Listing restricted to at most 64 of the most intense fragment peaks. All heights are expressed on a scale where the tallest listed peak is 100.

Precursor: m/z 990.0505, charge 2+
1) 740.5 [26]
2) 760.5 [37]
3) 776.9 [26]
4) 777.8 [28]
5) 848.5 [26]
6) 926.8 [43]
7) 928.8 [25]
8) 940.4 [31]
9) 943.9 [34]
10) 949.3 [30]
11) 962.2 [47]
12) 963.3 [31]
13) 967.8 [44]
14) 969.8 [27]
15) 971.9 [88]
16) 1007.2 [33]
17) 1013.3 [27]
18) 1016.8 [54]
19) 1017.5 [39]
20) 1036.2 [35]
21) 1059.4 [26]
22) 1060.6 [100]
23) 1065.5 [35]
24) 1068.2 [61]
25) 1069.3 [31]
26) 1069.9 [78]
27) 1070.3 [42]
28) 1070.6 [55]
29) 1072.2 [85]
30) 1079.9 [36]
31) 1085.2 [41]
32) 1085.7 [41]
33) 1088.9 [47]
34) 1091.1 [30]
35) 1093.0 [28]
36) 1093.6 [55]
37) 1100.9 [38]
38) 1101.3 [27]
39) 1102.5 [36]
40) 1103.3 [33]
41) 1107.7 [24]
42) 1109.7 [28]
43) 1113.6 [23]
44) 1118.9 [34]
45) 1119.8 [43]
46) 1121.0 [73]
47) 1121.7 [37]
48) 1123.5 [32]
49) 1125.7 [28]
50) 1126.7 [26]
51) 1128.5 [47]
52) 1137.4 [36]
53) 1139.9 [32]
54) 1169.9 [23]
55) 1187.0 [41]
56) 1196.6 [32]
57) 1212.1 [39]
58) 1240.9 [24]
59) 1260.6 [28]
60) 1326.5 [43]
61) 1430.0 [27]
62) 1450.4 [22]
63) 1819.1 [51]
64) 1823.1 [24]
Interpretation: [+304.2071]-M[+15.9949]TLEGLC[+57.0215]LARGPLAR picked at isotope +1
P(correct): 0.35
Runners-up: [+304.2071]-TLQISYMVC[+57.0215]QK[+304.2071], probability 0.35; something unlisted, probability 0.30
Peak annotations, taking the likeliest candidate: 740.5 -> y7, 1013.3 -> y9, 1125.7 -> b7, 1109.7 -> y10-NH3, 1107.7 -> b7-H2O

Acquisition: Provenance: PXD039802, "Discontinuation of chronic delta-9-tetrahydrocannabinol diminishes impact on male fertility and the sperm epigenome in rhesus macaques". Species of origin: Macaca mulatta. Recorded for this sample: run type: fraction series; material: seminal fluid; mixed conditions: pre-THC, moderate THC, heavy THC and post-discontinuation samples plus pooled reference. Enzyme: trypsin. The experiment used Orbitrap Fusion as its mass spectrometer. MS2 resolution: low (0.5 m/z tolerance).